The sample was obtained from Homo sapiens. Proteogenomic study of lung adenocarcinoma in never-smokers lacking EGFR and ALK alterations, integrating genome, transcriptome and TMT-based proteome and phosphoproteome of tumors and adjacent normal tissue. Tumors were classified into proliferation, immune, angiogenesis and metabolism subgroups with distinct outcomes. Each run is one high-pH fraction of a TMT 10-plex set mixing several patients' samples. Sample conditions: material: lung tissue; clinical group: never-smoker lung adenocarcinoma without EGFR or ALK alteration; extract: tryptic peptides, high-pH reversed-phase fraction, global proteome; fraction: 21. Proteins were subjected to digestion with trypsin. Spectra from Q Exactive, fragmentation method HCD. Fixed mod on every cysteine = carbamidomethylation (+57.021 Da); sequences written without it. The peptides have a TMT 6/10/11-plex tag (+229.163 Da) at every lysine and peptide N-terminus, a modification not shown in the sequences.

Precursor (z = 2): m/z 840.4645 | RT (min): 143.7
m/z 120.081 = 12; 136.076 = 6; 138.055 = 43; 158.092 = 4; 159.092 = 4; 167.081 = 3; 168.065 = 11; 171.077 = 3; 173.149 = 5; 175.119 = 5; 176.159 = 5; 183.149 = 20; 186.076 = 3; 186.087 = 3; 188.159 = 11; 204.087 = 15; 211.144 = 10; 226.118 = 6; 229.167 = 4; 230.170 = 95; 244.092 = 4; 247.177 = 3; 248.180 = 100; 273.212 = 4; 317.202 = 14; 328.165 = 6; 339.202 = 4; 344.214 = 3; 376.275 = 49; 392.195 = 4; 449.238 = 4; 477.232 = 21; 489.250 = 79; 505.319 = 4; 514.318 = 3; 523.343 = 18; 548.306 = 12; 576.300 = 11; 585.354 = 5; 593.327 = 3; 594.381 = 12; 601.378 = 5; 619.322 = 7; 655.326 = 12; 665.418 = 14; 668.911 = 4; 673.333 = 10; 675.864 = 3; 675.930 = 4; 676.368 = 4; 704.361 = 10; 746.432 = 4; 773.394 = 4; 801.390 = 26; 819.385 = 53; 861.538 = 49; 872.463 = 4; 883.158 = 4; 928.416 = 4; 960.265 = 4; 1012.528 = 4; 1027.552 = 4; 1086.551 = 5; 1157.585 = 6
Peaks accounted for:
* 376.275 = y1
* 523.343 = y2
* 594.381 = y3
* 665.418 = y4
* 861.538 = y6
* 317.202 = b1
* 477.232 = b2
* 576.300 = b3
* 704.361 = b4
* 819.385 = b5
* 1086.551 = b8
* 1157.585 = b9
* 449.238 = a2
* 548.306 = a3
* 676.368 = a4
* 339.202 = int(PVAA)
* 120.081 = immonium F
* 230.170 = intact tag
Match: SCVQDPVAAFK
Assignment confidence: secure, 99%
Modifications: only the fixed ones | Share of listed intensity explained: 45% | Protein match: Protein TANC1 (TANC1, Q9C0D5) | Residues: 556-566